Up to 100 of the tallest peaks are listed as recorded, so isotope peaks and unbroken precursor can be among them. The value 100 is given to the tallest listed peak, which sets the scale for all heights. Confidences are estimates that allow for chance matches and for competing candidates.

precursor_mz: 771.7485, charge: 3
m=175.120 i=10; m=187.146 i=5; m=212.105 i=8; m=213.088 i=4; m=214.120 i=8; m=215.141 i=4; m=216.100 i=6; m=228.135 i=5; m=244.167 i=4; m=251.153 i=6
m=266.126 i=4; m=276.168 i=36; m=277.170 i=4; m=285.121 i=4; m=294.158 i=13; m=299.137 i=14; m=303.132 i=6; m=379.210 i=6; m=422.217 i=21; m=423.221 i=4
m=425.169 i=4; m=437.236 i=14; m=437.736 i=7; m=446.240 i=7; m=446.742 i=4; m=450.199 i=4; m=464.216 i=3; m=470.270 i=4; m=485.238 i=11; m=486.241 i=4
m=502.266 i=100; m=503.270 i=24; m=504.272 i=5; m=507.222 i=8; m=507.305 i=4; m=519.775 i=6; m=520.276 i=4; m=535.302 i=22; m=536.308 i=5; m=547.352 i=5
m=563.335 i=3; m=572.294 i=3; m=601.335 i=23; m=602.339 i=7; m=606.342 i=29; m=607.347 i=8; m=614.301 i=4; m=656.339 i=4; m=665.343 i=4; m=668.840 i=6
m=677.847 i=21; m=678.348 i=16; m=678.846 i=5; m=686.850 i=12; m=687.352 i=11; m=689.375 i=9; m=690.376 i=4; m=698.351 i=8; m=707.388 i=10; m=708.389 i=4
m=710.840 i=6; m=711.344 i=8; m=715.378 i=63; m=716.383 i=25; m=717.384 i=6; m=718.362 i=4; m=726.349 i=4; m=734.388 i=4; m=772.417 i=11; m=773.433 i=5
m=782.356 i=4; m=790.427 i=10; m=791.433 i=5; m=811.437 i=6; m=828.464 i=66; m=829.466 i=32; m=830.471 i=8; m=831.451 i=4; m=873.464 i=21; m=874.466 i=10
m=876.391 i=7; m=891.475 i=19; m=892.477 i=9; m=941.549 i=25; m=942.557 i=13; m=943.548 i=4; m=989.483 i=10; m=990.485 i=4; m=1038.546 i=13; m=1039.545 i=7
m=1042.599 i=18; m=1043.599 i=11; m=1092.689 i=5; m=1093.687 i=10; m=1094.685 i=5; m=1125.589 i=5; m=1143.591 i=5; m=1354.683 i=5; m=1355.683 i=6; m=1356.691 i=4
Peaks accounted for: y(1)+ at 175.12; internal TL-CO at 187.15; internal NV at 214.12; internal TL at 215.14; internal SQ at 216.10; internal LN at 228.14; internal HQ at 266.13; y(2)+ at 276.17; y(2)+ iso1 at 277.17; b(2)+ at 294.16; internal HQL at 379.21; b(3)+ at 422.22; b(3)+ iso1 at 423.22; b(8)-H2O++ at 446.24; b(8)-H2O++ iso1 at 446.74; internal TFSQ at 464.22; y(4)-NH3+ at 485.24; y(4)-NH3+ iso1 at 486.24; y(4)+ at 502.27; y(4)+ iso1 at 503.27; y(4)+ iso2 at 504.27; a(4)+ at 507.31; b(9)-H2O++ at 519.78; b(9)-H2O++ iso1 at 520.28; b(4)+ at 535.30; b(4)+ iso1 at 536.31; b(10)++ at 572.29; y(5)+ at 601.34; y(5)+ iso1 at 602.34; b(5)+ at 606.34; b(5)+ iso1 at 607.35; b(12)-H2O++ at 677.85; b(12)-H2O++ iso1 at 678.35; b(12)-H2O++ iso2 at 678.85; b(12)++ at 686.85; b(12)++ iso1 at 687.35; b(6)-H2O+ at 689.38; b(6)-H2O+ iso1 at 690.38; y(6)-NH3+ at 698.35; b(6)+ at 707.39; b(6)+ iso1 at 708.39; y(6)+ at 715.38; y(6)+ iso1 at 716.38; y(6)+ iso2 at 717.38; b(13)-H2O++ at 734.39; b(7)-H2O+ at 790.43; b(7)-H2O+ iso1 at 791.43; y(7)-NH3+ at 811.44; y(7)+ at 828.46; y(7)+ iso1 at 829.47; y(7)+ iso2 at 830.47; b(8)-H2O+ at 891.48; b(8)-H2O+ iso1 at 892.48; y(8)+ at 941.55; y(8)+ iso1 at 942.56; b(9)-H2O+ at 1038.55; b(9)-H2O+ iso1 at 1039.55; y(9)+ at 1042.60; y(9)+ iso1 at 1043.60; b(10)+ at 1143.59; b(12)-H2O+ at 1354.68; b(12)-H2O+ iso1 at 1355.68; b(12)-H2O+ iso2 at 1356.69
Proposed peptide: (carb)-LHQLATTTFSQTLLNVPETR
P(correct): 85%
Monoisotopic mass: 2312.2125 Da; Cleavages seen: 14 of 19; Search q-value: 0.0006; Species: Ixodes scapularis; Precursor neutral mass: 2312.224 Da

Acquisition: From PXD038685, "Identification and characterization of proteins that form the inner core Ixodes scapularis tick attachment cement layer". Species listed for the study: Ixodes scapularis and Oryctolagus cuniculus. Experimental condition: extract: urea protein extract, trypsin digest. The peptides come from proteins digested with trypsin. The spectra were recorded on Q Exactive HF.